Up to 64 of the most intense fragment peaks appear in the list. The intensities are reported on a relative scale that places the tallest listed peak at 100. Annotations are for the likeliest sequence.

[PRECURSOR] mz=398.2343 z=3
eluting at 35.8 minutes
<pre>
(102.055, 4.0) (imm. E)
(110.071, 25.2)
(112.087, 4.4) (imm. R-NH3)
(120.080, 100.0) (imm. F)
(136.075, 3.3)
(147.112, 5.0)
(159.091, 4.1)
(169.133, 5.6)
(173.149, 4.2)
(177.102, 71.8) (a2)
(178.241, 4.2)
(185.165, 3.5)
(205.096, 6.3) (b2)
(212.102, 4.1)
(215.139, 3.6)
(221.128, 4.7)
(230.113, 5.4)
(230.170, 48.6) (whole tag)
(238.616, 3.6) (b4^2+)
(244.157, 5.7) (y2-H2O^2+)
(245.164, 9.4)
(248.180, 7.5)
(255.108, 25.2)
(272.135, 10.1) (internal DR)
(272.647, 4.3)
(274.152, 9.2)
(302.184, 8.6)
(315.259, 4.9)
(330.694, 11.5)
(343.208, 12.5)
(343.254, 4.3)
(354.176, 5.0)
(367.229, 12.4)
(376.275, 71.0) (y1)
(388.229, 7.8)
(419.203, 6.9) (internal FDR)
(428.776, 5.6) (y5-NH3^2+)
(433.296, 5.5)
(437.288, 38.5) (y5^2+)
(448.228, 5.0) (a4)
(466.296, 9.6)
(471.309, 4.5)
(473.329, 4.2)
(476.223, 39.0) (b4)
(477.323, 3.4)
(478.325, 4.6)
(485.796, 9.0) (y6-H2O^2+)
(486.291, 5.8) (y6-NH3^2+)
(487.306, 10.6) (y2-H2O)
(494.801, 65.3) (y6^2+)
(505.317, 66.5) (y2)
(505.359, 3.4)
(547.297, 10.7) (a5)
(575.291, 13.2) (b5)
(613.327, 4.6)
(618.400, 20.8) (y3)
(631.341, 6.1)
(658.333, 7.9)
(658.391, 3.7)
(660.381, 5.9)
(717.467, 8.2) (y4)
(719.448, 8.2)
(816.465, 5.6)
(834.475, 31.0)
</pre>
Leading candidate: GFDRVLEK(tmt)
Assignment confidence: very strong, 99%
Modified residues: a TMT 6/10/11-plex tag on K8
Formula: C51[13C]4H90N13[15N]O15
Monoisotopic mass: 1191.6815 Da
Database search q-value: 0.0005
Protein match: Thioesterase domain-containing protein (ACOT13, A0ABI7ZDU6)
Location: 20-27
Precursor neutral mass: 1191.681 Da
Residues whose order the peaks leave open: G1-F2

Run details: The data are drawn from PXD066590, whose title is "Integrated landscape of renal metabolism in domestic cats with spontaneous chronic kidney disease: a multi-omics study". The sample comes from Felis catus. The sample: material: kidney cortex. Proteolysis was carried out with trypsin. MS/MS acquired on Orbitrap Fusion Lumos.